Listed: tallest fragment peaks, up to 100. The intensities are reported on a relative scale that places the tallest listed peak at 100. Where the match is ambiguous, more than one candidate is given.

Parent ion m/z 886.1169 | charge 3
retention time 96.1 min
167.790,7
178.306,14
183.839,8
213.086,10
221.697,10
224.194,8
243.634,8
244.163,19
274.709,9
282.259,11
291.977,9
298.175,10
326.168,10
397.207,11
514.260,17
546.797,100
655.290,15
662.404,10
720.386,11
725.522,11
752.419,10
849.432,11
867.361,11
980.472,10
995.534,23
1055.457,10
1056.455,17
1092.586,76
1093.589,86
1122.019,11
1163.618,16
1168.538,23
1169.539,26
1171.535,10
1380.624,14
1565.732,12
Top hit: [+57.0215]-GTGLQPGEEELPDIAPPLVTPDEPK
How sure: 0.25
Competing matches: something else, probability 0.75
Explained peaks:
ion	m/z
y2	244.163
y9	995.534
y10	1092.586
y10(2+)	546.797
y11	1163.618
b5	514.260
b10	1055.457
b11	1168.538
b13	1380.624
int(PD)	213.086
int(VTP)	298.175
int(LPD)	326.168
int(PDIA)	397.207
int(PGEEEL)	655.290
y10 13C	1093.589
b11 13C	1169.539

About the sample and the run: The sample comes from Homo sapiens. For digestion, trypsin was used. Instrument = Orbitrap Fusion Lumos; fragmentation = HCD.